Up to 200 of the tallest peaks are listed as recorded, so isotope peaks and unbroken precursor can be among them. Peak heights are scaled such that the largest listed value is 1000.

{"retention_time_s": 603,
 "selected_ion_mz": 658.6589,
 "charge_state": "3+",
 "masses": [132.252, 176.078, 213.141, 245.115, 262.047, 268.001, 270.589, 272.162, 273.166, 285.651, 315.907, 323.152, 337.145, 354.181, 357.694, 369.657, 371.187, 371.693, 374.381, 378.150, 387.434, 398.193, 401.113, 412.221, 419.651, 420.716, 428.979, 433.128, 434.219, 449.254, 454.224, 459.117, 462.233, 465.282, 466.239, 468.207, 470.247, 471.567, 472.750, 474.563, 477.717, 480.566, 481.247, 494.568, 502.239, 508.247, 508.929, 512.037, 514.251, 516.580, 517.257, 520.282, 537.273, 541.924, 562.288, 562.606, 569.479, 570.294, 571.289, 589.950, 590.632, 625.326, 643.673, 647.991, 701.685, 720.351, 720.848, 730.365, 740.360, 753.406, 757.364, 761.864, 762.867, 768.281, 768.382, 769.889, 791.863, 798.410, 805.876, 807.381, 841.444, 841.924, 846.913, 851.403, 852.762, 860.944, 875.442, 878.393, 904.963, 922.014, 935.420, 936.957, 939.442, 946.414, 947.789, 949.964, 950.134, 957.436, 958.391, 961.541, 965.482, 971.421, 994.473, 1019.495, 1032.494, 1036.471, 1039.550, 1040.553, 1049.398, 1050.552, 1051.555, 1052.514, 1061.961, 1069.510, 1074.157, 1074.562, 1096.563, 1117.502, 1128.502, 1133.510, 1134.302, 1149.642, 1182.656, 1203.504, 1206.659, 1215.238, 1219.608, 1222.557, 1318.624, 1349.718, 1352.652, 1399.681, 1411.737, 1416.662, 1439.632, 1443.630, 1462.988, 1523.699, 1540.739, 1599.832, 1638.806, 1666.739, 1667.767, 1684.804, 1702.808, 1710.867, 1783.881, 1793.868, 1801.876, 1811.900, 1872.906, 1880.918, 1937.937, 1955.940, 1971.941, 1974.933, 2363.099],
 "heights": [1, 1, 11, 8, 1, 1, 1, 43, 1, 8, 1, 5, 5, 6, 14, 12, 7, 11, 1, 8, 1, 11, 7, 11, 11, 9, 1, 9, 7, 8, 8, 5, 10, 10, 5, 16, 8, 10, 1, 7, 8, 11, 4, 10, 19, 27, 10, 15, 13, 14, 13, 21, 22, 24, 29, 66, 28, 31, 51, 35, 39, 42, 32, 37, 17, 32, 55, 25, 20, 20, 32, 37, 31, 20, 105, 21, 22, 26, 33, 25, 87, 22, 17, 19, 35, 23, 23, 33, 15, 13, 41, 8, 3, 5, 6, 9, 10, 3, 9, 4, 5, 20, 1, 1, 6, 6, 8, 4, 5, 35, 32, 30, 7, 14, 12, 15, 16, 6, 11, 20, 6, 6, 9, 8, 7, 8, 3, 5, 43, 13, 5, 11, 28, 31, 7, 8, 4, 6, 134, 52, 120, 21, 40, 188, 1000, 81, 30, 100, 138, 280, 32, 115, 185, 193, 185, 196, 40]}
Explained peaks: 878.39 y8; 935.42 y9; 468.21 y9++; 1036.47 y10; 1133.51 y11; 1702.81 y16; 1801.88 y17; 1872.91 y18; 936.96 y18++; 272.16 b3; 841.44 b8; 1039.55 b10; 520.28 b10++; 1096.56 b11; 1710.87 b16; 1811.90 b17; 949.96 b18++; 1069.51 y11-CH4SO; 1203.50 y12-NH3; 730.37 y14-H2O++; 1638.81 y16-CH4SO; 1684.80 y16-H2O; 1783.88 y17-H2O; 904.96 y18-CH4SO++; 412.22 b8-H2O++; 846.91 b16-H2O++; 1793.87 b17-H2O; 1880.92 b18-H2O; 570.29 internal-PQRTS; 273.17 b3 13C; 1040.55 b10 13C
Proposed peptide: TAVPQRTSPTGPKNM[Oxidation]QTSG [0.90]
Formula: C80H136N26O30S; Calculated mass: 1972.9636 Da; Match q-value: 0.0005; From protein: Microtubule-associated protein RP/EB family member 3 (Mapre3, Q5XIT1); Residues: 155-173; Species: Rattus norvegicus; Measured neutral mass: 1972.955 Da

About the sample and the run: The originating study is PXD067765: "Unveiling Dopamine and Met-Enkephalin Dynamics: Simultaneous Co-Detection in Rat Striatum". The sample was prepared from Rattus norvegicus. Sample conditions: material: striatal slice releasate; extract: C18 microbead capture. The peptides went into the measurement without being digested by a protease. The measurements were made on timsTOF Pro 2.